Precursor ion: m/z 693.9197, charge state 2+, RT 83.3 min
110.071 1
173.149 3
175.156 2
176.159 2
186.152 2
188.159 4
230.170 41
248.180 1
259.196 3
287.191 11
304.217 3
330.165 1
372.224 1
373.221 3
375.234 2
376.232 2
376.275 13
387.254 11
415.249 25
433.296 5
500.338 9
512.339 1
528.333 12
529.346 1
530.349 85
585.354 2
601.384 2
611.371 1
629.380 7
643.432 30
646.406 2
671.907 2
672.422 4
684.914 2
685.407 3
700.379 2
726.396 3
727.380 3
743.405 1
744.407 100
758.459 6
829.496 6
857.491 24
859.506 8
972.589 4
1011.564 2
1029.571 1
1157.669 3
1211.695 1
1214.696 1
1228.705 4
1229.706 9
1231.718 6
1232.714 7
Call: (tmt)-GQLTDIPGK(tmt) (99%)
Mods: a TMT 6/10/11-plex tag on the N-terminus and a TMT 6/10/11-plex tag on K9
Precursor mass error: -2.6 ppm
Explained intensity: 85%
From protein: Lysophospholipid acyltransferase 5 (Lpcat3, Q91V01)
Position in protein: 214-222
Order taken from the database: none
Identified fragments:
110.071 1 unknown
173.149 3 unknown
175.156 2 unknown
176.159 2 unknown
186.152 2 unknown
188.159 4 unknown
230.170 41 whole tag
248.180 1 unknown
259.196 3 a1
287.191 11 b1
304.217 3 unknown
330.165 1 internal-LTD
372.224 1 unknown
373.221 3 unknown
375.234 2 unknown
376.232 2 unknown
376.275 13 y1
387.254 11 a2
415.249 25 b2
433.296 5 y2
500.338 9 a3
512.339 1 y3-H2O
528.333 12 b3
529.346 1 unknown
530.349 85 y3
585.354 2 unknown
601.384 2 a4
611.371 1 b4-H2O
629.380 7 b4
643.432 30 y4
646.406 2 unknown
671.907 2 unknown
672.422 4 unknown
684.914 2 prec-H2O++
685.407 3 prec-NH3++
700.379 2 unknown
726.396 3 b5-H2O
727.380 3 b5-NH3
743.405 1 unknown
744.407 100 b5
758.459 6 y5
829.496 6 a6
857.491 24 b6
859.506 8 y6
972.589 4 y7
1011.564 2 b8
1029.571 1 unknown
1157.669 3 unknown
1211.695 1 unknown
1214.696 1 unknown
1228.705 4 unknown
1229.706 9 unknown
1231.718 6 unknown
1232.714 7 unknown

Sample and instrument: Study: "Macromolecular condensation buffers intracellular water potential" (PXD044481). Origin (species): Mus musculus. Digest: trypsin. The mass spectrometer used was Q Exactive, with HCD as the fragmentation method.